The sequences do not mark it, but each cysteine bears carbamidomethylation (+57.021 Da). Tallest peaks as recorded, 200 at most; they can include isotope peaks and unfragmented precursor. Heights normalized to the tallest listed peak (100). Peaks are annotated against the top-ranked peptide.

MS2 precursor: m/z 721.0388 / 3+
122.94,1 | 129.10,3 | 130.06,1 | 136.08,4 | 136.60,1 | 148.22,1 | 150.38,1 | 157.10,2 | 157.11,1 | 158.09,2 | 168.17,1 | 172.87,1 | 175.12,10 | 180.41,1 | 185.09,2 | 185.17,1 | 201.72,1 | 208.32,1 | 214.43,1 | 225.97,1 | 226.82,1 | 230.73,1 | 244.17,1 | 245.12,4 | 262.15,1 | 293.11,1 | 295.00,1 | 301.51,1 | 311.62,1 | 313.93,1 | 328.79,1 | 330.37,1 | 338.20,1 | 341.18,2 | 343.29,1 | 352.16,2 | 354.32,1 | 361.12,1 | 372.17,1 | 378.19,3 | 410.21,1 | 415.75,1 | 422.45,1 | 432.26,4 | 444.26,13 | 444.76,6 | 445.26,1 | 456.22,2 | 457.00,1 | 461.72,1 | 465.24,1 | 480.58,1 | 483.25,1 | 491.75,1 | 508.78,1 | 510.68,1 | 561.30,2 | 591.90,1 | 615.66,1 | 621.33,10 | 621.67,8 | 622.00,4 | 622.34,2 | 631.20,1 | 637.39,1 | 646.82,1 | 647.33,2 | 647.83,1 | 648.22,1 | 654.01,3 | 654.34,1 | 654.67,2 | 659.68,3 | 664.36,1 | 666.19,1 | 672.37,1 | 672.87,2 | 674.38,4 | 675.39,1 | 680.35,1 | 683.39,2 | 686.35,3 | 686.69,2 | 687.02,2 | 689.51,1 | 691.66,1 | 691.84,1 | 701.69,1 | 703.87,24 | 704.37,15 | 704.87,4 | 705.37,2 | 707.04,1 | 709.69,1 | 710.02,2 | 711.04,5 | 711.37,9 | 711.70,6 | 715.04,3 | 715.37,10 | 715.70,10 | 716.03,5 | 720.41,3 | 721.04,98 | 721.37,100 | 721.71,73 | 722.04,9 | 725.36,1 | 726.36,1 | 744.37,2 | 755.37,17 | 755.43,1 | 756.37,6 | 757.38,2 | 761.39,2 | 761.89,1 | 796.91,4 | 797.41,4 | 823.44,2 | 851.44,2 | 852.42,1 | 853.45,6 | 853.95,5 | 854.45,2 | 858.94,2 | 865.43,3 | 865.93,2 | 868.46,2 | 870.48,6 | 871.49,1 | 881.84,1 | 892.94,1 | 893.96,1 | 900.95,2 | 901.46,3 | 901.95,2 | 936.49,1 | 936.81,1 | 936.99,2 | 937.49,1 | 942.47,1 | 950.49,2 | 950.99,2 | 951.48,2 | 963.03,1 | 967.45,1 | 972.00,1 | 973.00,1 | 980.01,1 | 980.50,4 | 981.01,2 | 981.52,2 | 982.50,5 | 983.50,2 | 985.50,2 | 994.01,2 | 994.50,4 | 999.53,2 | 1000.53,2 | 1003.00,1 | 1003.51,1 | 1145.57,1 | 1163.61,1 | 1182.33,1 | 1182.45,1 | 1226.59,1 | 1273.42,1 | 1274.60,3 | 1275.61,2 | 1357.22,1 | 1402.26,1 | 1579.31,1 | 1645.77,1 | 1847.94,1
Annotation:
m/z 175.12: y(1)
m/z 262.15: y(2)
m/z 432.26: y(4)
m/z 561.30: y(5)
m/z 674.38: y(6)
m/z 415.75: y(7)²⁺
m/z 444.26: y(8)²⁺
m/z 508.78: y(9)²⁺
m/z 647.33: y(11)²⁺
m/z 703.87: y(12)²⁺
m/z 761.39: y(13)²⁺
m/z 796.91: y(14)²⁺
m/z 853.45: y(15)²⁺
m/z 621.33: y(16)³⁺
m/z 659.68: y(17)³⁺
m/z 185.09: b(2)
m/z 456.22: b(4)
m/z 755.37: b(7)
m/z 378.19: b(7)²⁺
m/z 868.46: b(8)
m/z 982.50: b(9)
m/z 491.75: b(9)²⁺
m/z 1145.57: b(10)
m/z 1274.60: b(11)
m/z 744.37: b(13)²⁺
m/z 865.43: b(15)²⁺
m/z 900.95: b(16)²⁺
m/z 950.49: b(17)²⁺
m/z 994.01: b(18)²⁺
m/z 157.11: y(1)-H2O
m/z 158.09: y(1)-NH3
m/z 245.12: y(2)-NH3
m/z 870.48: y(8)-NH3
m/z 999.53: y(9)-NH3
m/z 980.01: y(17)-H2O²⁺
m/z 980.50: y(17)-NH3²⁺
m/z 157.10: a(2)
m/z 715.04: prec-H2O³⁺
m/z 715.37: prec-NH3³⁺
m/z 721.04: prec³⁺
m/z 293.11: int. YE
m/z 136.08: Y immonium
m/z 444.76: y(8)²⁺ M+1
m/z 445.26: y(8)²⁺ M+2
m/z 621.67: y(16)³⁺ M+1
m/z 622.00: y(16)³⁺ M+2
m/z 622.34: y(16)³⁺ M+3
m/z 647.83: y(11)²⁺ M+1
m/z 675.39: y(6) M+1
m/z 704.37: y(12)²⁺ M+1
m/z 704.87: y(12)²⁺ M+2
m/z 715.70: prec-NH3³⁺ M+1
m/z 716.03: prec-NH3³⁺ M+2
m/z 721.37: prec³⁺ M+1
m/z 721.71: prec³⁺ M+2
m/z 722.04: prec³⁺ M+3
m/z 756.37: b(7) M+1
m/z 757.38: b(7) M+2
m/z 761.89: y(13)²⁺ M+1
m/z 797.41: y(14)²⁺ M+1
m/z 853.95: y(15)²⁺ M+1
m/z 854.45: y(15)²⁺ M+2
m/z 865.93: b(15)²⁺ M+1
m/z 901.46: b(16)²⁺ M+1
m/z 901.95: b(16)²⁺ M+2
m/z 950.99: b(17)²⁺ M+1
m/z 951.48: b(17)²⁺ M+2
m/z 981.01: y(17)-NH3²⁺ M+1
m/z 981.52: y(17)-NH3²⁺ M+2
m/z 983.50: b(9) M+1
m/z 1000.53: y(9)-NH3 M+1
m/z 1275.61: b(11) M+1
Candidates, best first:
* SPDRLADINYEGRLEAVSR, firm, 99%
Calculated monoisotopic mass: 2160.0923 Da
Error: +1.0 ppm
Matched intensity: 80%
Protein: Nuclear pore complex protein Nup98-Nup96 (NUP98, P52948)
Protein positions: 839-857
Taxon: Homo sapiens

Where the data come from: The sample derives from Homo sapiens. Sample conditions: clinical group: histologically normal; time: fetal; material: ovary; extract: basic reversed-phase peptide fractionation; method: basic reversed-phase fractionation, LTQ Orbitrap Elite; fraction: 05. The sample was digested using trypsin. Method used for fragmentation: HCD.